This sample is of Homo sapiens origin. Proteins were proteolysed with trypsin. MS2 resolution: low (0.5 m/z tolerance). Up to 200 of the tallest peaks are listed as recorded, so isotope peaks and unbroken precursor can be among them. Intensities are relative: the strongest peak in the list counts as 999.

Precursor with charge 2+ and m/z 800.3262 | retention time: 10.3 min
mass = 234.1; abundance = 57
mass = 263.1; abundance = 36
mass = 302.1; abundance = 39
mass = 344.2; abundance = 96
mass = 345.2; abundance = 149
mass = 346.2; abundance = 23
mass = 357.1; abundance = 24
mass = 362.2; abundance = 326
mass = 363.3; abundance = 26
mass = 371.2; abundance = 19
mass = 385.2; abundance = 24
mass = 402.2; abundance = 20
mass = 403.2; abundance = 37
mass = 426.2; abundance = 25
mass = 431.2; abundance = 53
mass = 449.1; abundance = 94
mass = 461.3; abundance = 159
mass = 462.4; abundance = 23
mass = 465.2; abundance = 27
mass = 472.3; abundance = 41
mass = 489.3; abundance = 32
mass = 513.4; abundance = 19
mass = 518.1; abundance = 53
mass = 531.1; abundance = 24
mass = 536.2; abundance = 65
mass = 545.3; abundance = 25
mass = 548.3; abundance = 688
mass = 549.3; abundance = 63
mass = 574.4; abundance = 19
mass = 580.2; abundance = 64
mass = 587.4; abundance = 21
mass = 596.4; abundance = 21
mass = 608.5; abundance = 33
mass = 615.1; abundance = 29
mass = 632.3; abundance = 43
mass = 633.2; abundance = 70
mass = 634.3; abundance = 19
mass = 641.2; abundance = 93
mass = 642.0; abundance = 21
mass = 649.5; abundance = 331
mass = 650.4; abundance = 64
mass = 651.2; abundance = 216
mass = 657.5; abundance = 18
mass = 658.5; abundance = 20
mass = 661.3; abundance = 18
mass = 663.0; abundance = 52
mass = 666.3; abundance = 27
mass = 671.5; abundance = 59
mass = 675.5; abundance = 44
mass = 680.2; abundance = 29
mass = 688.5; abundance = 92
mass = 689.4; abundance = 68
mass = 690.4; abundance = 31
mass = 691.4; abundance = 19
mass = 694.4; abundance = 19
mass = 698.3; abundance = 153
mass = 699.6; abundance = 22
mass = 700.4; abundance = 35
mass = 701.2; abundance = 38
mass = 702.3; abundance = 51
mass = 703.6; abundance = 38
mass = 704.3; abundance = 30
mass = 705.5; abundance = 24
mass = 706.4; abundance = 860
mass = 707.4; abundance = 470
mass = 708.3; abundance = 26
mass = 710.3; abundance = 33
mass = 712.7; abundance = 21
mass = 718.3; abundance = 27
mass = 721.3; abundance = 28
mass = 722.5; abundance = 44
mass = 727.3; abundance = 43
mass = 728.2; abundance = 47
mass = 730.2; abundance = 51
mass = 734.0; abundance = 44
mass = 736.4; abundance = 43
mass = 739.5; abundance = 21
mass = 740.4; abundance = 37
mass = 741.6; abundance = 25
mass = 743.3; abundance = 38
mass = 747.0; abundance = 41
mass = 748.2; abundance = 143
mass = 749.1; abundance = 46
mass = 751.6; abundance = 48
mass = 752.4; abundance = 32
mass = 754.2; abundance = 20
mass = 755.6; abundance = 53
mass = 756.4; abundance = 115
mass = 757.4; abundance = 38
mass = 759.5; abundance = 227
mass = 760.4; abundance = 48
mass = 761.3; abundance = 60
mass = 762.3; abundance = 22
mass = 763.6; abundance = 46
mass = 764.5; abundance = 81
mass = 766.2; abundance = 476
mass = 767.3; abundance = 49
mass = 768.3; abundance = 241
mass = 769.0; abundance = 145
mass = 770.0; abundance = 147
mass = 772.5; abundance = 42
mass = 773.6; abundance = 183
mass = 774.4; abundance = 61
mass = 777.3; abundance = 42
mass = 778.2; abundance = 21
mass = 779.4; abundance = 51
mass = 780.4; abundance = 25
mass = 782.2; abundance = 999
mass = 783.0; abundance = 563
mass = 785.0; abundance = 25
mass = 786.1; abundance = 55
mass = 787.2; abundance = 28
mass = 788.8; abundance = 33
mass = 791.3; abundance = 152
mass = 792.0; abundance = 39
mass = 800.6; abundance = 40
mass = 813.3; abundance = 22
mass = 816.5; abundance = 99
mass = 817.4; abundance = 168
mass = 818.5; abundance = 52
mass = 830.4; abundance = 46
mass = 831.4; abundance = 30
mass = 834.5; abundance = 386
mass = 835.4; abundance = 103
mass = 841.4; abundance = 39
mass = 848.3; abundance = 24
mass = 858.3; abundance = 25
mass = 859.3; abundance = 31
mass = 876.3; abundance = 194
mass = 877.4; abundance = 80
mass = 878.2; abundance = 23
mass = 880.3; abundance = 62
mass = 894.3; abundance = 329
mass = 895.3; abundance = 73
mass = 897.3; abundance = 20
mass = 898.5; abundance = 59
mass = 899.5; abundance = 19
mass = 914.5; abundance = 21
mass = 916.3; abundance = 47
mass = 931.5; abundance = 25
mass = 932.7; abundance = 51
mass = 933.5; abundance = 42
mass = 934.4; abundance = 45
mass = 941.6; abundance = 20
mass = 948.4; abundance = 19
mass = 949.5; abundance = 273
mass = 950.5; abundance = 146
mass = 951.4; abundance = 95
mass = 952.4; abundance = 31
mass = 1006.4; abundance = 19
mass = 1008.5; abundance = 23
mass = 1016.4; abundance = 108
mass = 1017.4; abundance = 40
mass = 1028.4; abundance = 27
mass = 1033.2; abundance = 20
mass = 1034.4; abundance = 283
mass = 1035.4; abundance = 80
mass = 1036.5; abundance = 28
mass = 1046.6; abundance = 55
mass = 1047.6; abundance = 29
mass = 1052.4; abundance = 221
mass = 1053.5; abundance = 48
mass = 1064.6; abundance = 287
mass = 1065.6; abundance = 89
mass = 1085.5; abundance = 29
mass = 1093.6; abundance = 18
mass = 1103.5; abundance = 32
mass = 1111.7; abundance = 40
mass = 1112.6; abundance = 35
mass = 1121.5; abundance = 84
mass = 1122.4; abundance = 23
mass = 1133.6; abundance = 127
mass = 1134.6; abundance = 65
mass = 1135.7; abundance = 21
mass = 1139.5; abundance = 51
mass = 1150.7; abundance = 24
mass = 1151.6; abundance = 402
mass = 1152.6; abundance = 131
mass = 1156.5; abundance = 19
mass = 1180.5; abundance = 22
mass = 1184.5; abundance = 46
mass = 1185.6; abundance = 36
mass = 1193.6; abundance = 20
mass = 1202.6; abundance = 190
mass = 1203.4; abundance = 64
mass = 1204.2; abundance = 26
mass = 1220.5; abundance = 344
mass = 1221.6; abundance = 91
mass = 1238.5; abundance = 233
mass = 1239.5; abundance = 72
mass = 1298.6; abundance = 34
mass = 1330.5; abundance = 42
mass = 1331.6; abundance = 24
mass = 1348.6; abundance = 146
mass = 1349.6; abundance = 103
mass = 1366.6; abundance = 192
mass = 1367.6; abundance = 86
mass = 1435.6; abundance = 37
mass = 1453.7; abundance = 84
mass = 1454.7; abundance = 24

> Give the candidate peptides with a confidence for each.
ADDM[Oxidation]SDDQGTSVQSK
Match confidence: 99%
Other candidates: none found

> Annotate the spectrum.
234.1 → y2
302.1 → b3
344.2 → y3-H2O
345.2 → y3-NH3
362.2 → y3
363.3 → y3 M+1
431.2 → b4-H2O
449.1 → b4
461.3 → y4
462.4 → y4 M+1
536.2 → b5
548.3 → y5
549.3 → y5 M+1
633.2 → b6-H2O
634.3 → b6-H2O M+1
649.5 → y6
650.4 → y6 M+1
651.2 → b6
688.5 → y7-H2O
698.3 → y13-H2O 2+
706.4 → y7
707.4 → y7 M+1
748.2 → b7-H2O
749.1 → b7-H2O M+1
766.2 → b7
767.3 → b7 M+1
791.3 → precursor-H2O 2+
816.5 → y8-H2O
817.4 → y8-NH3
818.5 → y8-NH3 M+1
834.5 → y8
835.4 → y8 M+1
876.3 → b8-H2O
894.3 → b8
895.3 → b8 M+1
949.5 → y9
950.5 → y9 M+1
1034.4 → b10-H2O
1052.4 → b10
1053.5 → b10 M+1
1064.6 → y10
1065.6 → y10 M+1
1121.5 → b11-H2O
1133.6 → y11-H2O
1139.5 → b11
1151.6 → y11
1152.6 → y11 M+1
1220.5 → b12-H2O
1221.6 → b12-H2O M+1
1238.5 → b12
1239.5 → b12 M+1
1298.6 → y12
1348.6 → b13-H2O
1349.6 → b13-H2O M+1
1366.6 → b13
1367.6 → b13 M+1
1435.6 → b14-H2O
1453.7 → b14
1454.7 → b14 M+1

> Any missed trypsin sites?
There are none.